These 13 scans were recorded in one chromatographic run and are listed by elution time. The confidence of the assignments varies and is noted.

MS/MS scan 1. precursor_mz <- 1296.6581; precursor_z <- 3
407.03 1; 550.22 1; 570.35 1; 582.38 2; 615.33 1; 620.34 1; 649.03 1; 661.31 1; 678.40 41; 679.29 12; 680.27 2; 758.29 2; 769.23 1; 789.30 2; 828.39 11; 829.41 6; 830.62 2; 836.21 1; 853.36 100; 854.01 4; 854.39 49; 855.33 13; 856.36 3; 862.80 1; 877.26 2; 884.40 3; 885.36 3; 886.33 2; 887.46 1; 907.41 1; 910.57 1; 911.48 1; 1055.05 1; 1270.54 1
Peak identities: no ion series assigned
Matches: unknown

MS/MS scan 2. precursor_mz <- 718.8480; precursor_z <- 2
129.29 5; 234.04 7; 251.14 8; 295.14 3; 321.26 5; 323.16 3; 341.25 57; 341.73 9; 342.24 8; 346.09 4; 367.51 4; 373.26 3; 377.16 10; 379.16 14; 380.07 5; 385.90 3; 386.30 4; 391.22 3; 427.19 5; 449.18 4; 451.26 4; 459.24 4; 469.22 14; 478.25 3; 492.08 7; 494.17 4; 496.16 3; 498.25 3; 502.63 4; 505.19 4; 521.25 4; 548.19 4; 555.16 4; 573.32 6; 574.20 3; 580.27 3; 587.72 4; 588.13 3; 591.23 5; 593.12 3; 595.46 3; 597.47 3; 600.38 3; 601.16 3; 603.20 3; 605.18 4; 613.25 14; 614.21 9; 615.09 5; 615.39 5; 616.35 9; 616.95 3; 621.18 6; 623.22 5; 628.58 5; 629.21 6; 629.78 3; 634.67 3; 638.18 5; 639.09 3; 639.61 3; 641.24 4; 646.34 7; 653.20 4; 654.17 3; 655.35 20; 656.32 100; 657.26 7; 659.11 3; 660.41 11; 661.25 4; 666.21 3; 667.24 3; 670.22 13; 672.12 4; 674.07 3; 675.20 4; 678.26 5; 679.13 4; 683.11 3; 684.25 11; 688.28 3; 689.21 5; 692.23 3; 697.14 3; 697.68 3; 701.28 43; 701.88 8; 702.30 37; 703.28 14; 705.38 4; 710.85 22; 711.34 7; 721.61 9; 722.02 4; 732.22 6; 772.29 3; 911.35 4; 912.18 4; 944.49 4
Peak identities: no ion series assigned
Matches: no peptide assigned

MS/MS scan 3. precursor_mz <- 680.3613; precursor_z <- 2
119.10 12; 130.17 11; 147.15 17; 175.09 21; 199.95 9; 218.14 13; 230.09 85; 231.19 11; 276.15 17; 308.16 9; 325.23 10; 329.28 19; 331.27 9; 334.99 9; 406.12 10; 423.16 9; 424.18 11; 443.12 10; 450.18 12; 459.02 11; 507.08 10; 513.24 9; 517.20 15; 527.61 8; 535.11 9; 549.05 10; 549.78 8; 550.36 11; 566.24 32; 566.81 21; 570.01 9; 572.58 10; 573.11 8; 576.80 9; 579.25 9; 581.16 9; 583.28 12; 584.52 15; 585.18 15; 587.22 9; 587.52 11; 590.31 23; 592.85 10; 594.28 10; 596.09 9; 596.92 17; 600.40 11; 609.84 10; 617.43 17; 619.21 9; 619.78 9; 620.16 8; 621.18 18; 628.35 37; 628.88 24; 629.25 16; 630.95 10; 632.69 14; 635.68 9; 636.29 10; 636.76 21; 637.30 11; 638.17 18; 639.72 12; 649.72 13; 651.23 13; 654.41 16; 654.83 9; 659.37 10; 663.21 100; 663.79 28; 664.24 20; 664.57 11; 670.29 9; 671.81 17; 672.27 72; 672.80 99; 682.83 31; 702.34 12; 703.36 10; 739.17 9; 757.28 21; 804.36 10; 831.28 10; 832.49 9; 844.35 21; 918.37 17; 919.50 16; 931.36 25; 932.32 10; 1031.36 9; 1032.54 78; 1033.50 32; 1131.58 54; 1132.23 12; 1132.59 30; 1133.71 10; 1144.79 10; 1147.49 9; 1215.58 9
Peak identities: no ion series assigned
Matches: unknown

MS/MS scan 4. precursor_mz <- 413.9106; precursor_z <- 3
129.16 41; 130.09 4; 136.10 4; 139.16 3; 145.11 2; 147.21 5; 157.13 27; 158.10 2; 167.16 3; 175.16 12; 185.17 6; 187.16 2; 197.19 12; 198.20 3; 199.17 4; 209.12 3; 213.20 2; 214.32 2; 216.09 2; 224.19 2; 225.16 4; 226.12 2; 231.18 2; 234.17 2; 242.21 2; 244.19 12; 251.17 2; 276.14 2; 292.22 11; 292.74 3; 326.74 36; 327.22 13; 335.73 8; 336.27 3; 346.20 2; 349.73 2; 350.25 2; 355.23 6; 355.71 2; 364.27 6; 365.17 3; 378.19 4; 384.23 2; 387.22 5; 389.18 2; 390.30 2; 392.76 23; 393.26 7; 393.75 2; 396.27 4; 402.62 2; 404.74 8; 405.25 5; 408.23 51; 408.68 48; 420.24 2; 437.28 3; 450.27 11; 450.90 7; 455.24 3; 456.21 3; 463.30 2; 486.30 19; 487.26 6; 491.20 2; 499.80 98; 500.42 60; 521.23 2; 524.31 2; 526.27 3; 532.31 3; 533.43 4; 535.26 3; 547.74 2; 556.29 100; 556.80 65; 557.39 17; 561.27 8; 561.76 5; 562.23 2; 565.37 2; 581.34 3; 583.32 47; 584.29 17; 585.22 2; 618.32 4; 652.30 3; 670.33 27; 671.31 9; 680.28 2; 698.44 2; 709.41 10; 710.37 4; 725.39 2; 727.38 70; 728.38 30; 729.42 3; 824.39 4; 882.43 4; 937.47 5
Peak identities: no ion series assigned
Matches: no confident match

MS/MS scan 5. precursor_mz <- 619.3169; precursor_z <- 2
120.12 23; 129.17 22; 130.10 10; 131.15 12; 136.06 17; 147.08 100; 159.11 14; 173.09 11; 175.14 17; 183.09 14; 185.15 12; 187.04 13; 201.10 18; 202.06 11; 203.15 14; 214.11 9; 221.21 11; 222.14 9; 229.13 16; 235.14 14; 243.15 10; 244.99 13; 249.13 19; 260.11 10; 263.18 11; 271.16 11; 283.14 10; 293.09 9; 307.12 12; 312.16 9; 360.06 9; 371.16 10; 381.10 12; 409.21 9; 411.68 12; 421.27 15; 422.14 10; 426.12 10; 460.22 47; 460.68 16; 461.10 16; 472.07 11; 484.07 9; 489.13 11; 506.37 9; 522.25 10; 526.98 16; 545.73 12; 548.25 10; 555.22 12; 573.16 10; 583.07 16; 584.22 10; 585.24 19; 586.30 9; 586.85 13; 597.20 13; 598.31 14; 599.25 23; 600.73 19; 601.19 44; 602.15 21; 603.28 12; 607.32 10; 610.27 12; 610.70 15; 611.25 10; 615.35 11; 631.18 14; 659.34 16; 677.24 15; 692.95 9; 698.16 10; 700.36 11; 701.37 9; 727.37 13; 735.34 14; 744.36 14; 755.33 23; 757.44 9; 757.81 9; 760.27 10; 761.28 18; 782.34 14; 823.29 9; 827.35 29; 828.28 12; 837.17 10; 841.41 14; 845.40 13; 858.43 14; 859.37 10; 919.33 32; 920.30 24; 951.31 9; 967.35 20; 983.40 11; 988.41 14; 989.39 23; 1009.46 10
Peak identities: no ion series assigned
Matches: not identified

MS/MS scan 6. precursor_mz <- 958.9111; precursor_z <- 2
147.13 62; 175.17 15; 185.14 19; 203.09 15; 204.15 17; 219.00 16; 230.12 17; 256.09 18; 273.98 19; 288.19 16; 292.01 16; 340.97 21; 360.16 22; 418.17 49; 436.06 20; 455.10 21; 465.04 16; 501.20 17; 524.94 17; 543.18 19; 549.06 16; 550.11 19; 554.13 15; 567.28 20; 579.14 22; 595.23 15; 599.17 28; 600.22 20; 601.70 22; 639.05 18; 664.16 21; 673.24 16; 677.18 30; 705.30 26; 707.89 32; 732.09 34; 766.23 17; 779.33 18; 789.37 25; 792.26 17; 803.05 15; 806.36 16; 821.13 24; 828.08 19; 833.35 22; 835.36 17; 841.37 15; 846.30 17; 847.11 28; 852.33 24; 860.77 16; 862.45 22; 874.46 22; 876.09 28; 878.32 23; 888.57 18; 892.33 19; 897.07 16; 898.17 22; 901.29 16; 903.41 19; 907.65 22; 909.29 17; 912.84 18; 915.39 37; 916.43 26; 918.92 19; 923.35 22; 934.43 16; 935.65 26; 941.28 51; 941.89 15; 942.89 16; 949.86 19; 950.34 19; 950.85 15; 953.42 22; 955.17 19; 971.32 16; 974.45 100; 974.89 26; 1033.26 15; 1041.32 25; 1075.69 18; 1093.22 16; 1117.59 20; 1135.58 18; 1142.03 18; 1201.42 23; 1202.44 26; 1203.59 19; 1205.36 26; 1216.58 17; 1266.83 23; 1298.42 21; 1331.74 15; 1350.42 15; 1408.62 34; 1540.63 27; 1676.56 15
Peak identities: no ion series assigned
Matches: no peptide assigned

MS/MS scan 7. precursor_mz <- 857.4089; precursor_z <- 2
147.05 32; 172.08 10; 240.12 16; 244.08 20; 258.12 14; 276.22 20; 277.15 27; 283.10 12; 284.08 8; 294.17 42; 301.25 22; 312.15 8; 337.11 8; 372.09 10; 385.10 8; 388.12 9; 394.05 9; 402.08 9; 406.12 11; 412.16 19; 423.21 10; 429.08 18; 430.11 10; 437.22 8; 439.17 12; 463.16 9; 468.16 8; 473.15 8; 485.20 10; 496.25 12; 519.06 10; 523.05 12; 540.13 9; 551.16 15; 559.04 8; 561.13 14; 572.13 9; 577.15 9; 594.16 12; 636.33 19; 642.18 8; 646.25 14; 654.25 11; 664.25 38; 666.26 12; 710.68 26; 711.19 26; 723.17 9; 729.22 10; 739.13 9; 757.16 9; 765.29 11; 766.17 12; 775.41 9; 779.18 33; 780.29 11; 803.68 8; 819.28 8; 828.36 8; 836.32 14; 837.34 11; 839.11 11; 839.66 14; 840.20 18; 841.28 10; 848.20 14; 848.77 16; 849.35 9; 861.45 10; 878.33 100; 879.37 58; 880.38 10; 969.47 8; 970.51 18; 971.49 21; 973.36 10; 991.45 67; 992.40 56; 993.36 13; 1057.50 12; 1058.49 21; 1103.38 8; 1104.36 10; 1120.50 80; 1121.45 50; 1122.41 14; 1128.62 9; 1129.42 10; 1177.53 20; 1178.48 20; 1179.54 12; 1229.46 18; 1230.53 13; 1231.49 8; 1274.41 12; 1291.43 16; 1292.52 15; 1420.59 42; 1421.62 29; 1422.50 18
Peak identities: no ion series assigned
Matches: unknown

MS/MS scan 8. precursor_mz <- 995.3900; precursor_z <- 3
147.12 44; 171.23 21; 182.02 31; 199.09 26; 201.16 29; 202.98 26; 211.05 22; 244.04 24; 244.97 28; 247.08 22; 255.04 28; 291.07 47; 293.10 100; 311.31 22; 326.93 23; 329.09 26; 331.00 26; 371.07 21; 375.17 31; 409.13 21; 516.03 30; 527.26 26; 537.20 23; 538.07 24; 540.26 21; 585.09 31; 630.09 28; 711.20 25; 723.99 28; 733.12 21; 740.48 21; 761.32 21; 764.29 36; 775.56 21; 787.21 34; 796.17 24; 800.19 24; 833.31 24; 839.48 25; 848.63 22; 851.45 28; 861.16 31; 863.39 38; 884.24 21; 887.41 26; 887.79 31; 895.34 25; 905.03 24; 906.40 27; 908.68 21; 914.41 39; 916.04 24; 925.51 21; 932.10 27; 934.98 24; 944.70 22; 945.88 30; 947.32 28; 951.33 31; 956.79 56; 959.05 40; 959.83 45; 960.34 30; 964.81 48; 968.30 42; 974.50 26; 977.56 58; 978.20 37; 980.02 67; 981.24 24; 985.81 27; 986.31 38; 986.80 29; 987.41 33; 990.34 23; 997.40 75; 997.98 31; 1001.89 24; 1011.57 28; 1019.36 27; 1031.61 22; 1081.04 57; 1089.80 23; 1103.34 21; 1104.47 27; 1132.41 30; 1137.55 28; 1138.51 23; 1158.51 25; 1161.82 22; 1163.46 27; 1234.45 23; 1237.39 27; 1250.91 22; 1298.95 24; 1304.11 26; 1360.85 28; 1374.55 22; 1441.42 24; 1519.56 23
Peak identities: no ion series assigned
Matches: no peptide assigned

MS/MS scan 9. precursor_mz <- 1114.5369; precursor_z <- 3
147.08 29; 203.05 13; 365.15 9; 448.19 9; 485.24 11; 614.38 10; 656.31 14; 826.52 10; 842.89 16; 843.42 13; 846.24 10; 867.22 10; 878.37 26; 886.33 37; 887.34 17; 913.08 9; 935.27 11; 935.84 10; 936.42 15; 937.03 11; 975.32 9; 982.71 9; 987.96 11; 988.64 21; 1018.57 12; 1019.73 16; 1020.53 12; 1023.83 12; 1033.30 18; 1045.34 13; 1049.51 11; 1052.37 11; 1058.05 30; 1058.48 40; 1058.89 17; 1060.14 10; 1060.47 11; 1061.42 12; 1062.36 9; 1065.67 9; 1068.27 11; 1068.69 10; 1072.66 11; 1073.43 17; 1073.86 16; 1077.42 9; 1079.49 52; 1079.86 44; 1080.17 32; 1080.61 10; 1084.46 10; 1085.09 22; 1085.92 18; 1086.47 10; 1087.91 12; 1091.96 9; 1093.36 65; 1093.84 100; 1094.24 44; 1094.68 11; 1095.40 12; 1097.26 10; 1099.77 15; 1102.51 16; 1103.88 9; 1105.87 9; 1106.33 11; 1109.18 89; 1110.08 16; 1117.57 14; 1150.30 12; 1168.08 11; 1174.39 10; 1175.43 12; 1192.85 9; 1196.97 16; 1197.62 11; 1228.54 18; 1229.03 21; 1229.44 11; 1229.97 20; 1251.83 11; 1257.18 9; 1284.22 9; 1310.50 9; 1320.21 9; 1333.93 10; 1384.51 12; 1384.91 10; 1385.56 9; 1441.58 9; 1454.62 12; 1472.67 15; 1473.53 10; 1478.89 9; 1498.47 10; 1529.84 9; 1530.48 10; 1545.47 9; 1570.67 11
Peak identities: 147.08 is y1 +K | 886.33 is y7 | 1472.67 is y13 | 1529.84 is y14 +G | 1085.09 is y20^2+ | 1320.21 is y24^2+ | 1384.51 is y25^2+ +K | 1498.47 is y27^2+ +DL | 1310.50 is b11 | 842.89 is b14^2+ +LNM[+15.9949] | 878.37 is b15^2+ +A | 935.84 is b17^2+ +GG | 1019.73 is b19^2+ +PA | 1228.54 is b23^2+ | 1333.93 is b25^2+ +PL | 887.34 is y7 13C | 1473.53 is y13 13C
Matches:
  M[+15.9949]AQDLKDIIEHLNM[+15.9949]AGGPADTSDPLQQIC[+57.0215]K	85%
  anything else	15%
Elemental formula: C139H229N39O50S3 | Mass error: +4.5 ppm

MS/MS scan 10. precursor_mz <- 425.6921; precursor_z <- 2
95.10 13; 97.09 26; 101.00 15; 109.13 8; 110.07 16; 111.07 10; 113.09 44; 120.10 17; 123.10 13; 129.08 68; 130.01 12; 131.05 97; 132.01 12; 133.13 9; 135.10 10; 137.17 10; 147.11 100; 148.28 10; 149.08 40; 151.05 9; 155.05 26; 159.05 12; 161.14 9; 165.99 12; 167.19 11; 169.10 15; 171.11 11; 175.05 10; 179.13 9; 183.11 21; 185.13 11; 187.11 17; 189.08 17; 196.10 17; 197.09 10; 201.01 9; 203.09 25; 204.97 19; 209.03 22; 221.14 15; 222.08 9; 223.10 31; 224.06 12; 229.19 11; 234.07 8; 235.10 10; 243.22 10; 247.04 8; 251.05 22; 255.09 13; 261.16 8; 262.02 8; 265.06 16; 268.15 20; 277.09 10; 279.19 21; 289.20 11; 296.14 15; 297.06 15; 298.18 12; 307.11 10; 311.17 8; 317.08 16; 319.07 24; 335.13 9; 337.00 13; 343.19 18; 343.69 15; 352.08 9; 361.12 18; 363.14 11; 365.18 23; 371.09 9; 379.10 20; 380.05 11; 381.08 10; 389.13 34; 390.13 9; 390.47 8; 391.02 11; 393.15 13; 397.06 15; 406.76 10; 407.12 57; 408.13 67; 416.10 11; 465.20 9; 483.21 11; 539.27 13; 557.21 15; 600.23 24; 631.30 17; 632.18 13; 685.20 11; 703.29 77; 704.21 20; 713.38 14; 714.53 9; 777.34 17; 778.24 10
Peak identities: no ion series assigned
Matches: unknown

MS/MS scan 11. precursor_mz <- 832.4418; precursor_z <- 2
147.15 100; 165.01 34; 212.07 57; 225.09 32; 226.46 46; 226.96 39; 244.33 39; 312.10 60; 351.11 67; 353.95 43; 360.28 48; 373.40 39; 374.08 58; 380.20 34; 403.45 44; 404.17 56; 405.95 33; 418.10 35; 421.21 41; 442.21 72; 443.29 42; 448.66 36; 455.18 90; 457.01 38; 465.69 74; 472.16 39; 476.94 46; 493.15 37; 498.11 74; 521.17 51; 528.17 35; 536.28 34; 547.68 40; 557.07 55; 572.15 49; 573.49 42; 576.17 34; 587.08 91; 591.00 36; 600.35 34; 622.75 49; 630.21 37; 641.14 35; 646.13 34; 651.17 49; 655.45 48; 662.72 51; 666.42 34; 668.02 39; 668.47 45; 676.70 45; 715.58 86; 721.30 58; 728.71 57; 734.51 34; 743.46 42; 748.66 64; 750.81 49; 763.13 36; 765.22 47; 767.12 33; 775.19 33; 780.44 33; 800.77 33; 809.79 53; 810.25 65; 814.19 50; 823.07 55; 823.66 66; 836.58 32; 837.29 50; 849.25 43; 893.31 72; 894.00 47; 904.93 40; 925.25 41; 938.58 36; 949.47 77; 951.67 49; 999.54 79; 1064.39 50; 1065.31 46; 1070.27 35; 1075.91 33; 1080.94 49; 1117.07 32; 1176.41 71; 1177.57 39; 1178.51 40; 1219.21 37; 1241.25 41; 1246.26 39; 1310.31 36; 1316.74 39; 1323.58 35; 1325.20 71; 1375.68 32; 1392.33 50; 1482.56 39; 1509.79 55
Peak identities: 147.15 is y1 +K | 521.17 is y4 +C[+57.0215]TL | 668.47 is y5 +F | 765.22 is y6 +P | 836.58 is y7 +A | 949.47 is y8 +L | 1064.39 is y9 +D | 374.08 is b3 +FPE | 600.35 is b5 +IL | 823.66 is precursor-18^2+
Matches:
  FPEILDLAPFC[+57.0215]TLK	90%
Elemental formula: C79H122N16O21S | Mass error: -0.0 ppm

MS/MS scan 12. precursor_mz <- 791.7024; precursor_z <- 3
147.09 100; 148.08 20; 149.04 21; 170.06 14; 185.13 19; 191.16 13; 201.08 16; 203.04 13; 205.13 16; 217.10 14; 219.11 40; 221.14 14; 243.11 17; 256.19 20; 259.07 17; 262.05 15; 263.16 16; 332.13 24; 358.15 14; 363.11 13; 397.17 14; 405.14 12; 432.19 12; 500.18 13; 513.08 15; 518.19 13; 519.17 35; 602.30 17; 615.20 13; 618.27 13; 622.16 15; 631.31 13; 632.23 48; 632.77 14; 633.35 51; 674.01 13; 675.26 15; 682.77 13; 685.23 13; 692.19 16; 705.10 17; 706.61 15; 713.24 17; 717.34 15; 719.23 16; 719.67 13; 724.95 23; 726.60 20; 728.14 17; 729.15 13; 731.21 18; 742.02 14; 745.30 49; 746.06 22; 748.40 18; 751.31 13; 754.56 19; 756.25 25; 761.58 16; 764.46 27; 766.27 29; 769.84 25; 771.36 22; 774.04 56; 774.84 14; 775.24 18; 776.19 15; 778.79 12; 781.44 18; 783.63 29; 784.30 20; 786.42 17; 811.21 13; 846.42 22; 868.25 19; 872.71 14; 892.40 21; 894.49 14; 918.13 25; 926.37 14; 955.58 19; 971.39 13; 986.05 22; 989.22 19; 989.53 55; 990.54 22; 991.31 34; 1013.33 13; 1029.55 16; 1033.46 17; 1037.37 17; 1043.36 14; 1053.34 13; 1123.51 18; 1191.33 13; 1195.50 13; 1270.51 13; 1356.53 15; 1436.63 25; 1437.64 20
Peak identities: 432.19 is y3 +C[+57.0215]PR | 519.17 is y4 +S | 632.23 is y5 +L | 745.30 is y6 +L | 892.40 is y7 +F | 989.53 is y8 +P | 986.05 is y16^2+ | 219.11 is b2 +AF | 332.13 is b3 +L | 1270.51 is b11 | 615.20 is y5-17 | 201.08 is b2-18 | 971.39 is b17^2+ or y8-18 | 990.54 is y8 13C
Matches:
  AFLAGDC[+57.0215]LDC[+57.0215]FNPFLLSC[+57.0215]PR	99%
Elemental formula: C105H157N27O30S3 | Mass error: +4.3 ppm

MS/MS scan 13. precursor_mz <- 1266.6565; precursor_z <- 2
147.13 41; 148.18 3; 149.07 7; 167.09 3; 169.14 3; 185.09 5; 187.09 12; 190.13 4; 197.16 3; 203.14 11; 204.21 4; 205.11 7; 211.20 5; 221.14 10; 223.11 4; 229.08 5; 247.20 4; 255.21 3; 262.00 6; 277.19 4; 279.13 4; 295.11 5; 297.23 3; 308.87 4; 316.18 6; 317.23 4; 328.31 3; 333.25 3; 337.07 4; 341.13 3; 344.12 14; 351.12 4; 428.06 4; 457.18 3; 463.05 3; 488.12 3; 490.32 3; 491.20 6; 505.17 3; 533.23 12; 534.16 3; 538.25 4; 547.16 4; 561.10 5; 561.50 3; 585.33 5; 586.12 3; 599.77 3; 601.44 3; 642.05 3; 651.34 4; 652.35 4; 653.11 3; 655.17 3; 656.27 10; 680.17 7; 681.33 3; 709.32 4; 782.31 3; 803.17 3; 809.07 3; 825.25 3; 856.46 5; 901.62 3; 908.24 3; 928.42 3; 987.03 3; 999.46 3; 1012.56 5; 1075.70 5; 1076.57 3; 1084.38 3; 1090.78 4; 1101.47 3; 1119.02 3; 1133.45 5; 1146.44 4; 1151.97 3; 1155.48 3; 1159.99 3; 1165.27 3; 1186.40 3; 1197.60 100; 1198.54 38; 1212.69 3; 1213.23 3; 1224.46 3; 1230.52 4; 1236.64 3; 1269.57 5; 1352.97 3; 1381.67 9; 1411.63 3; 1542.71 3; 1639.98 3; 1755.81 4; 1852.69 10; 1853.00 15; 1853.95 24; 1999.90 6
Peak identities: 262.00 is y2 +SR | 490.32 is y4 +LD | 547.16 is y5 +G | 856.46 is y8 +PVL | 1197.60 is y11 +PPF | 1381.67 is y13 +LA | 1853.00 is y17 | 1999.90 is y18 +F | 190.13 is b1 +[+42.0106]-M[+15.9949] | 337.07 is b2 +F | 533.23 is b4 +PV | 680.17 is b5 +F | 1133.45 is b9-18 | 308.87 is a2 | 505.17 is a4 | 652.35 is a5 | 1236.64 is a10 | 534.16 is b4 13C | 681.33 is b5 13C | 1198.54 is y11 13C
Matches:
  [+42.0106]-M[+15.9949]FPVFPC[+57.0215]TLLAPPFPVLGLDSR	99%
Elemental formula: C120H182N26O30S2 | Mass error: +1.1 ppm

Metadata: Source organism: Mus musculus. Proteins were proteolysed with trypsin. Instrument and fragmentation method: Orbitrap Fusion Lumos, HCD. Fragment masses are of low resolution, good to about 0.5 m/z.